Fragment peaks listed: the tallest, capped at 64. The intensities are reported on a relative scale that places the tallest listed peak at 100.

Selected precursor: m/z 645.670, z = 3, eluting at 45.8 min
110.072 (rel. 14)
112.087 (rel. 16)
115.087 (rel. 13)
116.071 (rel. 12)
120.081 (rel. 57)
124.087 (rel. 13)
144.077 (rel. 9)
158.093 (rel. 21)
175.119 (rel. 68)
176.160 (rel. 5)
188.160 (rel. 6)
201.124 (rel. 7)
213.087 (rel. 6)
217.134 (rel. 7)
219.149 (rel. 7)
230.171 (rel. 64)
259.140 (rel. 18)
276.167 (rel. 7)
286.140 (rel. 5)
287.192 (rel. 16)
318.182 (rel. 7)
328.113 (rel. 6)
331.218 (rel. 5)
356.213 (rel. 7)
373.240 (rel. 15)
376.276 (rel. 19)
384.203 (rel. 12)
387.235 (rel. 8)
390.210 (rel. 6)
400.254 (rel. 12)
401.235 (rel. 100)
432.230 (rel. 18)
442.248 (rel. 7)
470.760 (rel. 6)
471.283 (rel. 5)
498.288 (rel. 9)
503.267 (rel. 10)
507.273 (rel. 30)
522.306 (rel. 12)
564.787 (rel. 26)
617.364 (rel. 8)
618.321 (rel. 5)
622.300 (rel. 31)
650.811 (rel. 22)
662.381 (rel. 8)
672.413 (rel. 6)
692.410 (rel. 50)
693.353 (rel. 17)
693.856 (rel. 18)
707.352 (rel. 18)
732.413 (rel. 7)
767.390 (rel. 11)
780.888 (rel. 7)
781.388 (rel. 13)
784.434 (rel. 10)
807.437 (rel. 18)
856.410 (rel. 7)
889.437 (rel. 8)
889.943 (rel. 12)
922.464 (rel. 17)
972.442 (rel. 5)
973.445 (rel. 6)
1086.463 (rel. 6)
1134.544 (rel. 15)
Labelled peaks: 175.119 = y1, 276.167 = y2, 522.306 = y4, 692.410 = y6, 807.437 = y7, 922.464 = y8, 1134.544 = y10, 287.192 = b1, 401.235 = b2, 498.288 = b3, 507.273 = b7(2+), 564.787 = b8(2+), 622.300 = b9(2+), 650.811 = b10(2+), 707.352 = b11(2+), 780.888 = b12(2+), 158.093 = y1-NH3, 259.140 = y2-NH3, 784.434 = b5-NH3, 373.240 = a2, 201.124 = int(VT), 213.087 = int(PD), 286.140 = int(DGI), 318.182 = int(GIF), 328.113 = int(PDD), 112.087 = Imm-R-NH3, 120.081 = Imm-F, 230.171 = intact tag, 781.388 = b12(2+) 13C
Peptide call: [TMT6plex]-GNPFRPDDDGIFVTR - 99%
Mods: a TMT 6/10/11-plex tag on the N-terminus; Chemical formula: C83[13C]4H132N23[15N]O26; Monoisotopic mass: 1933.9849 Da; Cleavages seen: 12 of 14; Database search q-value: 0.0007; Order not shown by the fragments: F4-R5, P6-D7

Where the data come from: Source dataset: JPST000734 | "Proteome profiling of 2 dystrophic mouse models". The sample was taken from Mus musculus. Sample details: strain: C57BL/6 background; material: tibialis anterior muscle; health: mixed: healthy and Duchenne muscular dystrophy models; time: 16 weeks of age; multiplexed genotypes: wild type, mdx, mdx52 (3 mice each); fraction: IEF fraction 41. The proteins were cleaved with trypsin. Fragment spectra were generated by HCD and measured on Q Exactive.